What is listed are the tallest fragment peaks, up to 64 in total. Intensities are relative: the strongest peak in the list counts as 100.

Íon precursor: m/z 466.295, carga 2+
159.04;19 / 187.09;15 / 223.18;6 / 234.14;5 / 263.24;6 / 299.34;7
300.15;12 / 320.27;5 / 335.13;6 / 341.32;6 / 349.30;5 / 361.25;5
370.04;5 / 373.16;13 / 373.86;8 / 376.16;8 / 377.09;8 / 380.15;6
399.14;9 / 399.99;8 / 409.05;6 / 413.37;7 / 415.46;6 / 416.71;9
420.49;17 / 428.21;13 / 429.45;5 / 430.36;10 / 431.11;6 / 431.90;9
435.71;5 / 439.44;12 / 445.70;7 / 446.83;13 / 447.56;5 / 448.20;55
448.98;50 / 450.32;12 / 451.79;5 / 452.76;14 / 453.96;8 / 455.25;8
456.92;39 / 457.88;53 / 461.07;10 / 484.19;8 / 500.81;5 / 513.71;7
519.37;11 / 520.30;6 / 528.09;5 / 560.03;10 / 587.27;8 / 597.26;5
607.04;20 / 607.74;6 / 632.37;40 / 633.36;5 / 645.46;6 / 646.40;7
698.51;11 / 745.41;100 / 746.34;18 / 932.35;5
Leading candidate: SVILALTSK
Reliability: 0.99
Alternative assignments: none close
Chemical formula: C42H78N10O13 | Explained intensity: 45% | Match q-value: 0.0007 | Protein match: Pesticidal crystal protein domain-containing protein (KP509_17G043800, A0A8T2STV0) | Protein positions: 26-34 | Taxon: Ceratopteris richardii | Order not shown by the fragments: S1-V2, S8-K9
Fragment assignments: 159.04 a2+ | 187.09 b2+ | 234.14 y2+ | 300.15 b3+ | 335.13 y3+ | 373.16 y7++ | 413.37 b4+ | 448.20 y4+ | 456.92 prec-H2O++ | 484.19 b5+ | 519.37 y5+ | 597.26 b6+ | 632.37 y6+ | 633.36 y6+ isotope | 698.51 b7+ | 745.41 y7+ | 746.34 y7+ isotope

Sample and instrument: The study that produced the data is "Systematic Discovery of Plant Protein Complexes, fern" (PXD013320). Organism: Ceratopteris richardii. Conditions of this sample: run type: fraction series; material: frond extract; extract: native extract, size exclusion chromatography. The digesting enzyme was trypsin. Mass spectrometer: Orbitrap Fusion. The fragment scans are low resolution (about ±0.5 m/z).